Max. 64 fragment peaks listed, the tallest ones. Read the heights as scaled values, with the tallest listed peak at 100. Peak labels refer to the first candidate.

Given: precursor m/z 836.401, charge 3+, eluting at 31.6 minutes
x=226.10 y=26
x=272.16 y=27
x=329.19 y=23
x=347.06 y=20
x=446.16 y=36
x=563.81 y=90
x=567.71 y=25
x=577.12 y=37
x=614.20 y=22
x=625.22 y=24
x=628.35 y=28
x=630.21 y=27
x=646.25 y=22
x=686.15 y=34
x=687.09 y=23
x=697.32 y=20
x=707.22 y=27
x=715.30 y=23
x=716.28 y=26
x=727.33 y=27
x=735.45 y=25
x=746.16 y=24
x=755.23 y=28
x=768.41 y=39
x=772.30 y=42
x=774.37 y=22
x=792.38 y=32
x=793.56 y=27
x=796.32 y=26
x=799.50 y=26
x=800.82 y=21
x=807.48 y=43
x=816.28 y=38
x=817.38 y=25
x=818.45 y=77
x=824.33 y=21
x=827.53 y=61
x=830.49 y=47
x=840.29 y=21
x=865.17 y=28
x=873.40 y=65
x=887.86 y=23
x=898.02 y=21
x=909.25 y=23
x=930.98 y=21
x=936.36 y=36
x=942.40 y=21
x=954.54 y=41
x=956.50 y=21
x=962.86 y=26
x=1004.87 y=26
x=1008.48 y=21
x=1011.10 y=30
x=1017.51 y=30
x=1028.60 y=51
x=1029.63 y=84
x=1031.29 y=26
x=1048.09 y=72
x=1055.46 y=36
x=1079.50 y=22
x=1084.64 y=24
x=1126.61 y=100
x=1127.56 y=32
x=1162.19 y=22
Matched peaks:
* 272.16 = y2
* 329.19 = b4-H2O
* 347.06 = b4
* 446.16 = b5
* 563.81 = y11++
* 614.20 = b7
* 630.21 = y5
* 727.33 = y15++
* 768.41 = b17++
* 816.28 = y7
* 817.38 = y7 M+1
* 830.49 = precursor-H2O+++
* 873.40 = y8
* 1029.63 = y10
* 1055.46 = b11
* 1126.61 = y11
* 1127.56 = y11 M+1
Top candidate: SSGDVPAPC[Carbamidomethyl]PSPSAAPGVGSVEQTPR
Estimated probability: 90%
Other contenders: n/a
Modifications: carbamidomethylation on C9
Monoisotopic mass: 2506.1758 Da
Explained intensity: 35%
Bond coverage: 11 of 25
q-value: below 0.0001
Observed mass: 2506.181 Da
Order not shown by the fragments: S1-D4, P6-A7, P8-S11, P12-A15, S20-V21, E22-T24, P25-R26

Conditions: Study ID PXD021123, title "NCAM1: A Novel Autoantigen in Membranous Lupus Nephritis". The sample was taken from Homo sapiens. Cleaved with trypsin. For these measurements the instrument was Orbitrap Fusion Lumos. Fragment masses are of low resolution, good to about 0.5 m/z.